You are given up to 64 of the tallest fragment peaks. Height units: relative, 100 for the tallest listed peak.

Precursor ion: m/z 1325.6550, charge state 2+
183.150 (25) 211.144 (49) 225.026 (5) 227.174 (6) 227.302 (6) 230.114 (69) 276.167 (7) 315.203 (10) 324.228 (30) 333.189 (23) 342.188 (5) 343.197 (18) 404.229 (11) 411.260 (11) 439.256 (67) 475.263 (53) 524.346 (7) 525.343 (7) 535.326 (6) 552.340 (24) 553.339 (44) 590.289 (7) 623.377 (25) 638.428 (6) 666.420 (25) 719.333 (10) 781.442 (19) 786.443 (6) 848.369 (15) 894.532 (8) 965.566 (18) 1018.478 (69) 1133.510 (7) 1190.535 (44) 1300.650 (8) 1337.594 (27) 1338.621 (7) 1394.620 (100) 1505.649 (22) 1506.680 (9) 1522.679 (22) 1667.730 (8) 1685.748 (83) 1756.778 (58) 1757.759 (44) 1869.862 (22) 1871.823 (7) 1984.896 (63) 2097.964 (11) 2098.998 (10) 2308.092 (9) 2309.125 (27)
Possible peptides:
- TGALPLIDLAYQGFGDGLEEDAAGTR (prob. 0.99)
Mods: none | Theoretical neutral mass: 2649.2922 Da | Error: +1.2 ppm | Share of listed intensity explained: 88% | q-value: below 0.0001 | Protein: Aromatic-amino-acid aminotransferase (tyrB, P95468) | Residues: 201-226 | Precursor neutral mass: 2649.295 Da | Residues whose order the peaks leave open: T1-A3, P5-L6, G17-L18, T25-R26
Fragment ions: 183.150 (int. LP-CO), 211.144 (int. LP), 227.174 (int. LI), 230.114 (b3), 276.167 (y2), 315.203 (a4), 324.228 (int. LPL), 333.189 (y3), 343.197 (b4), 404.229 (y4), 439.256 (int. PLID), 475.263 (y5), 525.343 (a6), 535.326 (b6-H2O), 552.340 (int. PLIDL), 553.339 (b6), 590.289 (y6), 623.377 (int. PLIDLA), 638.428 (a7), 666.420 (b7), 719.333 (y7), 781.442 (b8), 848.369 (y8), 894.532 (b9), 965.566 (b10), 1018.478 (y10), 1133.510 (y11), 1190.535 (y12), 1337.594 (y13), 1394.620 (y14), 1505.649 (y15-NH3), 1522.679 (y15), 1667.730 (y16-H2O), 1685.748 (y16), 1756.778 (y17), 1869.862 (y18), 1984.896 (y19), 2097.964 (y20), 2308.092 (y22)

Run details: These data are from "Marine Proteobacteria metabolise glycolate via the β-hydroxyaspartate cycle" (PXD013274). Source organism: Paracoccus denitrificans PD1222. Experimental condition: strain: PD1222; material: cells; time: mid-exponential phase; extract: SDS lysate, tryptic peptides (SP3). Peptides were generated by digestion with trypsin. Instrument for these spectra: Q Exactive.